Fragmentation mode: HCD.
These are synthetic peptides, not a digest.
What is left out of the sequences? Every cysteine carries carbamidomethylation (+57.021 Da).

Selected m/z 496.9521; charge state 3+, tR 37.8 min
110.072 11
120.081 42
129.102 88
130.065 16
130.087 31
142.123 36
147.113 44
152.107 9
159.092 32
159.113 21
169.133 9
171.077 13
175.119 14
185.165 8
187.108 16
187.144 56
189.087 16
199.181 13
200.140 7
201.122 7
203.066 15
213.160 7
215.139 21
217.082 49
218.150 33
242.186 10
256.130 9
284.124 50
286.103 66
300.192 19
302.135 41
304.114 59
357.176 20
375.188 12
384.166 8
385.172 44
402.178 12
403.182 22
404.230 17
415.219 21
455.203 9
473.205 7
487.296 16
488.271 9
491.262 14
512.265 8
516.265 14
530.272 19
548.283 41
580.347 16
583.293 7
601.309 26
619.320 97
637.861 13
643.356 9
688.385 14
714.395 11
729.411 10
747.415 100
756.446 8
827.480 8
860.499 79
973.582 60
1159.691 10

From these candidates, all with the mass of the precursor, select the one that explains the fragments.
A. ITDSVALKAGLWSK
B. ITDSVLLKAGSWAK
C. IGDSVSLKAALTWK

Result: B, ITDSVLLKAGSWAK. Ion matches (b and y): 9 for A, 16 for B and 2 for C.

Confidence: near certain, 99%
Peak labels: y1+ (147.113); y2+ (218.150); y3+ (404.230); y4+ (491.262); y5+ (548.283); y6+ (619.320); y7+ (747.415); y8+ (860.499); y9+ (973.582); y9++ (487.296); y11+ (1159.691); y11++ (580.347); y12++ (637.861); y13++ (688.385); b2+ (215.139); b5+ (516.265); y1-H2O+ (129.102); y1-NH3+ (130.087); y2-H2O+ (200.140); y2-NH3+ (201.122); y5-H2O+ (530.272); y6-H2O+ (601.309); y7-H2O+ (729.411); a2+ (187.144); a5+ (488.271); int(SV-CO) (159.113); int(VL-CO) (185.165); int(SV) (187.108); int(TD-CO) (189.087); int(DS) (203.066); int(VL) (213.160); int(TD) (217.082); int(LK) (242.186); int(DSV-H2O) (284.124); int(TDS-H2O) (286.103); int(SVL) (300.192); int(DSV) (302.135); int(TDS) (304.114); int(AGSW) (402.178); int(TDSV) (403.182); int(DSVL) (415.219); immonium W (159.092)